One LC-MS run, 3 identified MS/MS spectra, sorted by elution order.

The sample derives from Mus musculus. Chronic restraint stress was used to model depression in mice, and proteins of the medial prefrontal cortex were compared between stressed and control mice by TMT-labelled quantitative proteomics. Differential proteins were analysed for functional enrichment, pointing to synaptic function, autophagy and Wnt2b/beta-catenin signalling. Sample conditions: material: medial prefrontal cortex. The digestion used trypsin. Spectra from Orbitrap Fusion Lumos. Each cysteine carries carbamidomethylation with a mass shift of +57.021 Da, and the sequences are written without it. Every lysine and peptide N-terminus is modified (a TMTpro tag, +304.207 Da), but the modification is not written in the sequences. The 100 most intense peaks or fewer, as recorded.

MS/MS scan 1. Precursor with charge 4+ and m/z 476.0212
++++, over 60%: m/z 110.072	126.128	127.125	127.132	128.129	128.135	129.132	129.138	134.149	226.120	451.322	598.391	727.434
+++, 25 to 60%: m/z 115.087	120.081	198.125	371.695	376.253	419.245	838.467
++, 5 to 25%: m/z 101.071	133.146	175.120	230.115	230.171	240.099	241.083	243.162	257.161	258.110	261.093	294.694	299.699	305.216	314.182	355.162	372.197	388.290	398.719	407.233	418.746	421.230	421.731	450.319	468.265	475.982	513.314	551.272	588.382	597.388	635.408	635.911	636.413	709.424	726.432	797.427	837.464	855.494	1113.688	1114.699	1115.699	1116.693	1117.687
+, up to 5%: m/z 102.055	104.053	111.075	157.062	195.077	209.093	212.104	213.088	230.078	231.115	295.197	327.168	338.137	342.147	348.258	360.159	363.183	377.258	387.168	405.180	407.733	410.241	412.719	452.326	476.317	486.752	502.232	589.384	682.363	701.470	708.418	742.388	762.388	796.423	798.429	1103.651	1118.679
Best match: AHNDVMEVLHK
Probability: 0.99
Could also be: -
Precursor error: +3.7 ppm
Annotation:
451.322,y1
127.132,tag reporter
128.129,tag reporter
129.132,tag reporter
134.149,tag reporter
128.135,tag reporter
129.138,tag reporter
127.125,tag reporter
126.128,tag reporter
110.072,imm(H)
371.695,b4++
376.253,b1
421.230,b5++
305.216,whole tag
372.197,b4++ M+1
294.694,y2++
588.382,y2
133.146,tag reporter
257.161,b2++
421.731,b5++ M+1
513.314,b2
314.182,b3++
551.272,b7++
348.258,a1
102.055,imm(E)
486.752,b6++
701.470,y3
360.159,internal VME
295.197,y2++ M+1
412.719,b5-NH3++
104.053,imm(M)
742.388,b4
363.183,b4-NH3++
452.326,y1 M+1
377.258,b1 M+1
111.075,imm(H) M+1
589.384,y2 M+1

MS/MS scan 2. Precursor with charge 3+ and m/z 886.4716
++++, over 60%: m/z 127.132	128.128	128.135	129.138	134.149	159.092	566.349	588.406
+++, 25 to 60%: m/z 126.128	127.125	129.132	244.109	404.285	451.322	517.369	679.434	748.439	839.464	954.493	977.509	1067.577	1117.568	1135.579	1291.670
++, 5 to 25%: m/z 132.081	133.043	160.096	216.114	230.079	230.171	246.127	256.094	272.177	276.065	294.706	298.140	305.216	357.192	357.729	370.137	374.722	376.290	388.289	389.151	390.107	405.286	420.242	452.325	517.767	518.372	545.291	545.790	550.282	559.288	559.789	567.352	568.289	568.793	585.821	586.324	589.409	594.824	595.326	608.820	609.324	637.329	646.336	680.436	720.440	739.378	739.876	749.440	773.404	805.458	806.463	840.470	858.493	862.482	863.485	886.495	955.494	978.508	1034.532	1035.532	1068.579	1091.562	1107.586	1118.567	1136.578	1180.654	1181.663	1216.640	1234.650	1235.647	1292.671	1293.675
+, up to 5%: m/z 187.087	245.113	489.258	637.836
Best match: VLACGGDGTVGWILDCIDK
Probability: 0.99
Could also be: -
Precursor error: +3.0 ppm
Annotation:
159.092,imm(W)
129.138,tag reporter
566.349,y2
128.128,tag reporter
588.406,b3
127.132,tag reporter
134.149,tag reporter
128.135,tag reporter
127.125,tag reporter
129.132,tag reporter
126.128,tag reporter
451.322,y1
748.439,b4
517.369,b2
1291.670,b11
404.285,b1
954.493,y5
977.509,b7
1067.577,y6
839.464,y4
244.109,internal GW
1117.568,b9-H2O
679.434,y3
1135.579,b9
1292.671,b11 M+1
133.043,imm(C(cam))
805.458,b5
862.482,b6
567.352,y2 M+1
1034.532,b8
955.494,y5 M+1
305.216,whole tag
1118.567,b9-H2O M+1
1068.579,y6 M+1
1136.578,b9 M+1
589.409,b3 M+1
749.440,b4 M+1
1234.650,b10
978.508,b7 M+1
376.290,a1
840.470,y4 M+1
390.107,internal CGGD
1180.654,y7
216.114,internal GW-CO
389.151,internal LDC
518.372,b2 M+1
160.096,imm(W) M+1
1235.647,b10 M+1
452.325,y1 M+1
357.192,internal GWI
720.440,a4
1035.532,b8 M+1
230.079,internal GGD
1107.586,a9
806.463,b5 M+1
680.436,y3 M+1
276.065,internal DC
863.485,b6 M+1
1216.640,b10-H2O
1181.663,y7 M+1
405.286,b1 M+1
1293.675,b11 M+2
245.113,internal GW M+1

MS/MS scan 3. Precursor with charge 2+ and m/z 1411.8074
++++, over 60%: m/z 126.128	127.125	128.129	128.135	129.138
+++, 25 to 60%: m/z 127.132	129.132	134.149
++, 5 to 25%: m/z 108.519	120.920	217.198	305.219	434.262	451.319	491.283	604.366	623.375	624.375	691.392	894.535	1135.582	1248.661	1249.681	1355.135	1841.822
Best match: EGISINCGLLALGNVISALGDK
Probability: 0.90
Could also be: -
Precursor error: +4.7 ppm
Annotation:
129.138,tag reporter
128.135,tag reporter
128.129,tag reporter
127.125,tag reporter
126.128,tag reporter
129.132,tag reporter
127.132,tag reporter
134.149,tag reporter
894.535,y6
623.375,y3
434.262,b1
691.392,b4
451.319,y1
1135.582,b8
604.366,b3
1248.661,b9
491.283,b2
624.375,y3 M+1
305.219,whole tag